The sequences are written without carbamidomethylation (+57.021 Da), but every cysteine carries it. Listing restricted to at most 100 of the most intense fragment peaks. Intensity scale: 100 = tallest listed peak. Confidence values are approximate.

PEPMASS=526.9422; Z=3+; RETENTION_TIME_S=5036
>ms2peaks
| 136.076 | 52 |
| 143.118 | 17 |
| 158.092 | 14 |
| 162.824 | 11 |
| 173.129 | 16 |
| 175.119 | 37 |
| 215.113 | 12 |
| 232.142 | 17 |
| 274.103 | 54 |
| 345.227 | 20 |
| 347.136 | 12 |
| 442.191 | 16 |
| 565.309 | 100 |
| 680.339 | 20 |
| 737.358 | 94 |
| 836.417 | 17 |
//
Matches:
#1 SGEVLSVAVGDGYLGR (0.98)
Modifications: none; Molecular formula: C68H111N19O24; Calculated monoisotopic mass: 1577.8049 Da; Mass error: -0.1 ppm; Backbone bonds with an ion: 8 of 15; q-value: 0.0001; Observed mass: 1577.805 Da
Ion assignments:
- 136.076: Imm-Y
- 158.092: y1-17
- 175.119: y1
- 215.113: y2-17
- 232.142: y2
- 274.103: b3
- 345.227: y3
- 565.309: y5
- 680.339: y6
- 737.358: y7
- 836.417: y8

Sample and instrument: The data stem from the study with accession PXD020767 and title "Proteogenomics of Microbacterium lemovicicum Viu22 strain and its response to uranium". Source organism: Microbacterium sp. LEw-1055. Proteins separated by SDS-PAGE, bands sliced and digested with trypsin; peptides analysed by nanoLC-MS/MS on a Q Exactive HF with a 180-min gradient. Protein digestion was performed with trypsin. Spectra were acquired on Q Exactive HF.